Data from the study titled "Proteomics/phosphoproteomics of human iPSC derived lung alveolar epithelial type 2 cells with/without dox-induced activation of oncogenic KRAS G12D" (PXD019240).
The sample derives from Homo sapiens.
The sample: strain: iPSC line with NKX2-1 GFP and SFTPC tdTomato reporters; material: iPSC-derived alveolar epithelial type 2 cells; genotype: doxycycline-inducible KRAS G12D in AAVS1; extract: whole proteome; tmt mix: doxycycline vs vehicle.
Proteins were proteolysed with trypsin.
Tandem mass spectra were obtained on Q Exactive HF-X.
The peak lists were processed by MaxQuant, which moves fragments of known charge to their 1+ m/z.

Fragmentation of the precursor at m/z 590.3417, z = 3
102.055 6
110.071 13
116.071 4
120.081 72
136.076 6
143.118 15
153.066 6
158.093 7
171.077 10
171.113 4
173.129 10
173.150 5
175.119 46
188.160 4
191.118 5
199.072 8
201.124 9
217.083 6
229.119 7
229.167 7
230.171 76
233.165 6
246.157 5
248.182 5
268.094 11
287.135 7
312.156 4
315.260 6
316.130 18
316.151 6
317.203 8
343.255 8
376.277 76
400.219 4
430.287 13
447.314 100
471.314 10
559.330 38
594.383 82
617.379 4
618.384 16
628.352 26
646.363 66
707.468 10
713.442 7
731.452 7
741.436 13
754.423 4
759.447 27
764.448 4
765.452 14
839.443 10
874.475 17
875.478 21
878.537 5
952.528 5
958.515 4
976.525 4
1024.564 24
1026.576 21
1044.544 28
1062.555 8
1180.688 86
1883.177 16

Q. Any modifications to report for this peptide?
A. Yes, it is modified: a TMT 6/10/11-plex tag on the N-terminus and a TMT 6/10/11-plex tag on K12.

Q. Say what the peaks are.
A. 376.277 (y1 +K(tmt)), 447.314 (y2 +A), 594.383 (y3 +F), 707.468 (y4 +L), 317.203 (b1 +(tmt)-S), 430.287 (b2 +L), 559.330 (b3 +E), 646.363 (b4 +S), 759.447 (b5 +L), 874.475 (b6 +D), 1062.555 (b8 +TS), 628.352 (b4-18), 741.436 (b5-18), 1044.544 (b8-18), 731.452 (a5), 173.129 (int(SL-28)), 199.072 (int(ES-18)), 201.124 (int(SL)), 217.083 (int(ES)), 229.119 (int(LD)), 316.151 (int(SLD)), 102.055 (imm(E)), 120.081 (imm(F)), 230.171 (whole tag)

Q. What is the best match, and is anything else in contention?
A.
#1 (tmt)-SLESLDTSLFAK(tmt) | 0.99

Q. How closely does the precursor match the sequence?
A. The theoretical value, m/z 590.3414, yields a relative error of +0.5 ppm.

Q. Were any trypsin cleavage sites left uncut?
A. None.